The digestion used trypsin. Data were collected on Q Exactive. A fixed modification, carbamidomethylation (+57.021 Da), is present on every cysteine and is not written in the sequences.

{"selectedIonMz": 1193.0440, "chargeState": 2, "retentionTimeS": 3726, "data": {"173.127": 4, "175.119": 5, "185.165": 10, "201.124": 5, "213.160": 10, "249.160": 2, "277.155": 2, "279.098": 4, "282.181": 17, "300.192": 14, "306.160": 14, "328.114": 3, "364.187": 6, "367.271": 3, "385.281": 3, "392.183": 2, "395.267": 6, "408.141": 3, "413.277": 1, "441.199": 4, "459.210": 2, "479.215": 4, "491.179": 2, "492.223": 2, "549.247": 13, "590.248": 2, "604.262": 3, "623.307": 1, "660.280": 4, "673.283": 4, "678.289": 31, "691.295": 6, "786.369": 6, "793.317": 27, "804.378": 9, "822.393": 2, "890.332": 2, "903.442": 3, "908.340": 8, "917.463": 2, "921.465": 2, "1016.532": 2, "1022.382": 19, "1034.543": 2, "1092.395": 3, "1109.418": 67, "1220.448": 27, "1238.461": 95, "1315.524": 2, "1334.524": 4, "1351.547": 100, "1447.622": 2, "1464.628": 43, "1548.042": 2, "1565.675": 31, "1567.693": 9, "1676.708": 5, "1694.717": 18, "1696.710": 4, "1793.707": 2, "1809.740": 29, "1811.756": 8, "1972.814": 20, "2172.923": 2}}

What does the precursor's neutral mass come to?
First m/z − 1.00728, then × 2: 2384.073 Da.

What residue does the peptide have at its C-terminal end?
R, that is, arginine.

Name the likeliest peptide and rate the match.
LVSLYDETLIESNDDEGGEMR - 0.99

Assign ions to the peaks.
m/z 1351.547: y12
m/z 1238.461: y11
m/z 1109.418: y10
m/z 1464.628: y13
m/z 1565.675: y14
m/z 678.289: y6
m/z 1809.740: y16
m/z 793.317: y7
m/z 1220.448: y11-H2O
m/z 1972.814: y17
m/z 1022.382: y9
m/z 1694.717: y15
m/z 282.181: b3-H2O
m/z 300.192: b3
m/z 306.160: y2
m/z 549.247: y5
m/z 213.160: b2
m/z 185.165: a2
m/z 908.340: y8
m/z 395.267: b4-H2O
m/z 364.187: internal SLY
m/z 175.119: y1
m/z 1676.708: y15-H2O
m/z 201.124: internal SL
m/z 173.127: internal SL-CO
m/z 479.215: internal SLYD
m/z 660.280: y6-H2O
m/z 279.098: internal YD
m/z 1334.524: y12-NH3
m/z 385.281: a4
m/z 903.442: b8-H2O
m/z 408.141: internal YDE
m/z 1092.395: y10-NH3
m/z 459.210: internal DETL
m/z 921.465: b8
m/z 890.332: y8-H2O
m/z 2172.923: y19
m/z 1016.532: b9-H2O
m/z 249.160: internal LY-CO
m/z 392.183: internal LYD
m/z 277.155: internal LY
m/z 492.223: y4
m/z 1034.543: b9
m/z 413.277: b4

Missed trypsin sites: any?
It has none.

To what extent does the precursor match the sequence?
Calc. m/z 1193.0418, error +1.9 ppm.